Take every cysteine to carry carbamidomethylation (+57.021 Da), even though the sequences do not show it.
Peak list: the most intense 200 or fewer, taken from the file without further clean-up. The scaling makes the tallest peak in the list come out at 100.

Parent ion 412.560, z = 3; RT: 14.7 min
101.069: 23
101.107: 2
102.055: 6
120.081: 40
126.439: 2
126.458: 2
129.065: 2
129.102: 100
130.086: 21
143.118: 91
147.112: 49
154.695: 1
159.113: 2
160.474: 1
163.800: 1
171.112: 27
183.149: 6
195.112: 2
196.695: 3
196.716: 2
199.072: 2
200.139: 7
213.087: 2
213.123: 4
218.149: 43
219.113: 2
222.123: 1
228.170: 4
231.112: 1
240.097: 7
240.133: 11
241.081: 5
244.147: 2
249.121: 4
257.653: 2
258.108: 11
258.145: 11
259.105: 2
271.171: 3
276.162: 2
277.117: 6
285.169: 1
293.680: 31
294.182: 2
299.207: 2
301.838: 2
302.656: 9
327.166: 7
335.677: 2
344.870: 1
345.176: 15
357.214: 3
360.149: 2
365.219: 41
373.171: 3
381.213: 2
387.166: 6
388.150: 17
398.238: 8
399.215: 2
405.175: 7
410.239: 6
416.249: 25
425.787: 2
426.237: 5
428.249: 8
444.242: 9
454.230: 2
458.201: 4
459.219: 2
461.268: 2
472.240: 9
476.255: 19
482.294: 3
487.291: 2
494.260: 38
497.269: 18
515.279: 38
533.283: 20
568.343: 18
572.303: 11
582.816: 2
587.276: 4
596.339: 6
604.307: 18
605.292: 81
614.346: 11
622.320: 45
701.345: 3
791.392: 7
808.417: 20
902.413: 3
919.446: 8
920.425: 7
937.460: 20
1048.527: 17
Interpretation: AVKESVQEFAK
ID confidence: 99%
Calculated mass: 1234.6558 Da; Share of listed intensity explained: 76%; Backbone bonds with an ion: 10 of 10; Source protein: Alanine--tRNA ligase (ALA1, A0A8S8ZG11); Protein positions: 601-611; Observed mass: 1234.658 Da
Annotated peaks:
imm(K) 101.107
imm(E) 102.055
imm(F) 120.081
y1-H2O+ 129.102
y1-NH3+ 130.086
a2+ 143.118
y1+ 147.112
b2+ 171.112
y2-H2O+ 200.139
y2+ 218.149
FA internal 219.113
VK internal 228.170
QE-H2O internal 240.097
EF-CO internal 249.121
QE internal 258.108
b5++ 258.145
EF-H2O internal 259.105
EF internal 277.117
b3+ 299.207
y5-H2O++ 302.656
KES-H2O internal 327.166
KES internal 345.176
VKE internal 357.214
y3+ 365.219
QEF-H2O internal 387.166
QEF internal 405.175
b4-H2O+ 410.239
b4+ 428.249
VKES internal 444.242
y4+ 494.260
b5-H2O+ 497.269
b5+ 515.279
y9++ 533.283
y10++ 582.816
b6-H2O+ 596.339
y5-H2O+ 604.307
y5-NH3+ 605.292
b6+ 614.346
y5+ 622.320
y7-NH3+ 791.392
y7+ 808.417
y8-H2O+ 919.446
y8+ 937.460
y9-NH3+ 1048.527

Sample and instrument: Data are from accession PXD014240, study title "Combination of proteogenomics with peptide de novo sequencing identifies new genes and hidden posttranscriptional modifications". The sample is from Sordaria macrospora. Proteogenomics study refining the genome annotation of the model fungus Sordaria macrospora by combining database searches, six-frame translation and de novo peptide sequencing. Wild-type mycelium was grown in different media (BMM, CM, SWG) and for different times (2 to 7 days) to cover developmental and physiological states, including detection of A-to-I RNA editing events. Conditions of this sample: strain: R19027 (wild type); genotype: wild type; genome: PRJNA391581; material: mycelium; time: 7 days; medium: BMM liquid medium; method: trypsin digestion, pH 8. Proteins were digested with trypsin.